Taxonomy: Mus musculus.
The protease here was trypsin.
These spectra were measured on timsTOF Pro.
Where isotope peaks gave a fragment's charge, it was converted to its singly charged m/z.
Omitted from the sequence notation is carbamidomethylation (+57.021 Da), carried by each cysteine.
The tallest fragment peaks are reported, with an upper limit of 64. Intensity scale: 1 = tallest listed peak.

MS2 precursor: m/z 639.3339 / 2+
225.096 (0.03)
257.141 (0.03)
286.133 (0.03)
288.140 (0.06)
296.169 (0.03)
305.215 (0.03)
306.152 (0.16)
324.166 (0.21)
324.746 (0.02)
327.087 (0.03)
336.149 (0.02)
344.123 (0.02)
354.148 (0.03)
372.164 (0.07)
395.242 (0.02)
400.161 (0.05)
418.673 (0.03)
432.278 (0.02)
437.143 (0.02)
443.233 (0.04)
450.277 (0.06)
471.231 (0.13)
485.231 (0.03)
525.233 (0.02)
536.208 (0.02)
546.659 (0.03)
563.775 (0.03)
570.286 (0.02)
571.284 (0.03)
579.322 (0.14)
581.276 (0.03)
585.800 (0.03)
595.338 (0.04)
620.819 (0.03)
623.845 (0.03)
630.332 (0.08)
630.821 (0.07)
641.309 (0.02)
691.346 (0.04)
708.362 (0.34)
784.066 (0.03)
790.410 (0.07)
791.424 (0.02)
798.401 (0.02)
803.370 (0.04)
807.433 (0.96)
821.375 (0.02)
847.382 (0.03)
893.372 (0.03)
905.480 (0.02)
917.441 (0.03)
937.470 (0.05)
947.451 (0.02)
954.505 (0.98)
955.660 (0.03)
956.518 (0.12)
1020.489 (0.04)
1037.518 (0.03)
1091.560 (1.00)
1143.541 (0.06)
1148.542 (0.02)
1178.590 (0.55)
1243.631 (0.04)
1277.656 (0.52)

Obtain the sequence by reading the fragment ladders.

Precursor (2+) at m/z 639.3339: neutral mass 1276.653 Da.

Starting from water plus a proton (19.018), the y series reads from the C-terminus:
y 450.277: +431.259 = a gap of unknown composition
y 579.322: +129.045 = E
y 708.362: +129.040 = E
y 807.433: +99.071 = V
y 954.505: +147.072 = F
y 1091.560: +137.055 = H
y 1178.590: +87.030 = S
Whole peptide (MH+) minus the last y ion: 99.07 = V

b series, read from the N-terminus, starting from a proton (1.007):
b 324.166: +323.159 = a gap of unknown composition
b 471.231: +147.065 = F

The steps fix VSHFVEE<gap 431.259>, where a mass stands for residues that they leave open.

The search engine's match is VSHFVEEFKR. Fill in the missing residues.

FKR weighs 431.264, for the gap of 431.259.
Whole peptide: calculated 1276.656 Da, measured 1276.653.

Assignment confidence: high, 99%
Marked peaks: int SH = 225.096; a3 = 296.169; b3-H2O = 306.152; b3 = 324.166; int SHF = 372.164; y3 = 450.277; b4 = 471.231; y4 = 579.322; precursor-H2O++ = 630.332; precursor-NH3++ = 630.821; y5 = 708.362; y6-NH3 = 790.410; y6 = 807.433; y7-NH3 = 937.470; y7 = 954.505; y8 = 1091.560; y9 = 1178.590; precursor = 1277.656